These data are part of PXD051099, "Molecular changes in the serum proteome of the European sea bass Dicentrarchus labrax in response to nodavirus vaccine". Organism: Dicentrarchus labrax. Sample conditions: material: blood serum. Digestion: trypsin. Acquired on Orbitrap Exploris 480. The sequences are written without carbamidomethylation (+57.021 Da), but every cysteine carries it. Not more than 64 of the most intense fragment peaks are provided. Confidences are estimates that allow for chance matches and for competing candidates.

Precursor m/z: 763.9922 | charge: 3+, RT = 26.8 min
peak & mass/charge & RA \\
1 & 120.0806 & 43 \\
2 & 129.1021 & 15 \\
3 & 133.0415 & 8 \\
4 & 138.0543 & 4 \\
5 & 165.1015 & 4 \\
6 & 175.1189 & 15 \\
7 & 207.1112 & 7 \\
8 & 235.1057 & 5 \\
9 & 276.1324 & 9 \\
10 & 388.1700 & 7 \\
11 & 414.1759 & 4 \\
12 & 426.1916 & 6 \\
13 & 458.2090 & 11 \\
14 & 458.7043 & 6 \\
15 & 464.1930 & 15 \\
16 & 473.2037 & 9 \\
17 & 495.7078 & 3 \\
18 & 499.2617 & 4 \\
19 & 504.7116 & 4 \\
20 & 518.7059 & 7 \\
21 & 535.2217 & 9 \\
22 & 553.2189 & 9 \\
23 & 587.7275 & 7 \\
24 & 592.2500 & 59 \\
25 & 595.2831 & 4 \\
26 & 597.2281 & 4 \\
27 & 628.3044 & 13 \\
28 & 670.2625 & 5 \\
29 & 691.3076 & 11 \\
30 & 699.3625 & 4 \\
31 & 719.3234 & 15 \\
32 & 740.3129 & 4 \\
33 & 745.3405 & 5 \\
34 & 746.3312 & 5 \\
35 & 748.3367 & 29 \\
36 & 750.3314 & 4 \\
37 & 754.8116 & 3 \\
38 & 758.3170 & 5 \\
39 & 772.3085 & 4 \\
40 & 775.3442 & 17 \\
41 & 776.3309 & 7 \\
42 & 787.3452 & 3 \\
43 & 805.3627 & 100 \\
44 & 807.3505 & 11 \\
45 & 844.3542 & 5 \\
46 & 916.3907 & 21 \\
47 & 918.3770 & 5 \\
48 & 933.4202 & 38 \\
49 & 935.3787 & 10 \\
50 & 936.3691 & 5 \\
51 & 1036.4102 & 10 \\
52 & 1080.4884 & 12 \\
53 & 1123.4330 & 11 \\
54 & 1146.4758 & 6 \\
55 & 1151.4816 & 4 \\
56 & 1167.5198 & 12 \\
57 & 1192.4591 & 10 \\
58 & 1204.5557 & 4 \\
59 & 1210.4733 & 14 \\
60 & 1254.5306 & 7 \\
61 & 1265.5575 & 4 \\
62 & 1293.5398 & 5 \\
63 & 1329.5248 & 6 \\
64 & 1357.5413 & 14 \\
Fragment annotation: [(175.1189, "y1"), (464.1930, "y3"), (535.2217, "y4"), (592.2500, "y5"), (691.3076, "y6"), (748.3367, "y7"), (805.3627, "y8"), (933.4202, "y9"), (1080.4884, "y10"), (1167.5198, "y11"), (1254.5306, "y12"), (758.3170, "y14^2"), (499.2617, "b4"), (628.3044, "b5"), (775.3442, "b6"), (388.1700, "b6^2"), (935.3787, "b7"), (1036.4102, "b8"), (518.7059, "b8^2"), (1123.4330, "b9"), (1210.4733, "b10"), (1357.5413, "b11"), (787.3452, "y8-H2O"), (916.3907, "y9-NH3"), (458.2090, "y9-H2O^2"), (458.7043, "y9-NH3^2"), (120.0806, "b2-NH3^2"), (553.2189, "b9-H2O^2"), (1146.4758, "b10-CH4SO"), (1192.4591, "b10-H2O"), (597.2281, "b10-NH3^2"), (670.2625, "b11-H2O^2"), (207.1112, "internal SF-CO"), (235.1057, "internal SF"), (276.1324, "internal FQ"), (133.0415, "imm(C(cam))")]
Best hit: VRENEM[+15.9949]CTSSFQGGVGACER, very high
Formula: C89H144N30O35S3; Monoisotopic mass: 2288.9573 Da; Precursor mass error: -1.1 ppm; Share of listed intensity explained: 78%; Source protein: Macrophage stimulating 1 (mst1, A0A8P4K5J9); Residues: 695-714; Species: Dicentrarchus labrax; Order not fixed by the main ion series: V1-N4, C18-E19